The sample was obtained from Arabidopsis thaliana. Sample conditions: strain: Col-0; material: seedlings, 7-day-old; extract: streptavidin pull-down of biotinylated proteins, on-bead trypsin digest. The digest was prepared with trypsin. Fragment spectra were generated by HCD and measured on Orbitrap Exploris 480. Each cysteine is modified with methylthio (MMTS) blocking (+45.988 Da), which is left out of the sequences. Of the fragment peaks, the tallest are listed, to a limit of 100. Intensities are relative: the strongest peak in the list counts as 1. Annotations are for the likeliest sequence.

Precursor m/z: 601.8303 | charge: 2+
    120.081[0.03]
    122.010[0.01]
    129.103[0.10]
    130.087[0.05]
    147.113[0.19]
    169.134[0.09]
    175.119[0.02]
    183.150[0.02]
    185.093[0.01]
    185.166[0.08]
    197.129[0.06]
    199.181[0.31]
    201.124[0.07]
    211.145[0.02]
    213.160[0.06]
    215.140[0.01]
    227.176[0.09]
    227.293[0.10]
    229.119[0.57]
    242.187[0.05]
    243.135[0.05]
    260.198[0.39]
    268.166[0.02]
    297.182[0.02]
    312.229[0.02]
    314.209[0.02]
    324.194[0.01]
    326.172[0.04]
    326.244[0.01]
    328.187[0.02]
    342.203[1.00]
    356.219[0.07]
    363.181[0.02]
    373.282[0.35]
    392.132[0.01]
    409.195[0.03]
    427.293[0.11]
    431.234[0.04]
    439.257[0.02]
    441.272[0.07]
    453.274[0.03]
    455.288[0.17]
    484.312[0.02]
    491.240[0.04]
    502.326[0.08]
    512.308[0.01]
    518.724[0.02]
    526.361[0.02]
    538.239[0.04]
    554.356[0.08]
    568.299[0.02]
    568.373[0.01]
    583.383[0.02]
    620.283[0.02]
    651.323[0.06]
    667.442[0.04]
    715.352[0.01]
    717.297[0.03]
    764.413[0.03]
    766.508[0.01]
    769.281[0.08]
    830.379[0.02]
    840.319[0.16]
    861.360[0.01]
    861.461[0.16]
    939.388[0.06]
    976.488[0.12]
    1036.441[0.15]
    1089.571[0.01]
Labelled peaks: y1 +K (147.113), y2 +L (260.198), y3 +C (409.195), y4 +E (538.239), y5 +L (651.323), y6 +L (764.413), y7 +P (861.461), y7++ (431.234), y8 +D (976.488), y9 +I (1089.571), b2 +LI (227.176), b3 +D (342.203), b4 +P (439.257), y1-H2O (129.103), y1-NH3 (130.087), y2-H2O (242.187), b3-H2O (324.194), a2 (199.181), a3 (314.209), internal-PL-CO (183.150), internal-ID-CO (201.124), internal-PL (211.145), internal-LE-CO (215.140), internal-ID (229.119), internal-LE (243.135), internal-IDP (326.172), internal-LLE (356.219), internal-LEC (392.132), internal-PLLE (453.274), internal-PLLECL (715.352)
Assignment: LIDPLLECLK
Conf.: very high, 99%
Matched intensity: 63%
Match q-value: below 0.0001
Residues whose order the peaks leave open: none